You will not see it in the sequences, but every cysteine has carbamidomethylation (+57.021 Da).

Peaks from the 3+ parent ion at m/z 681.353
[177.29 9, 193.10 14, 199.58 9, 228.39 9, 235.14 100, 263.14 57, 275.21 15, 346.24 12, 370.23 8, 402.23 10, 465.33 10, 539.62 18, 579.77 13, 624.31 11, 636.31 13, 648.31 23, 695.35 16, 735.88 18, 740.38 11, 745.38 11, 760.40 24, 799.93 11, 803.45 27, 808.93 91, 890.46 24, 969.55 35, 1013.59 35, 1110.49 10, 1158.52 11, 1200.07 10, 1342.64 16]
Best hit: VYYPGLENHPFHEIAKK 90%
Modifications: none
Calculated mass: 2041.0421 Da
Share of listed intensity explained: 64%
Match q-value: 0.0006
Protein's organism: Flavobacterium johnsoniae
Residues whose order the peaks leave open: V1-Y2, G5-H9, P10-I14
Fragment ions: {"275.21": "y2", "346.24": "y3", "969.55": "y8", "760.40": "y13^2", "808.93": "y14^2", "539.62": "y14^3", "890.46": "y15^2", "263.14": "b2", "799.93": "y14-18^2", "235.14": "a2", "624.31": "PFHEI internal", "648.31": "PGLENH internal", "695.35": "PFHEIA internal"}

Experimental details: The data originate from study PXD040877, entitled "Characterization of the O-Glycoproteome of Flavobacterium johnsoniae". The sample under study is from Flavobacterium johnsoniae UW101. Experimental condition: strain: UW101; extract: SDS-PAGE gel bands, trypsin digest. Proteolysis: trypsin. Instrument of acquisition: Orbitrap Fusion Lumos.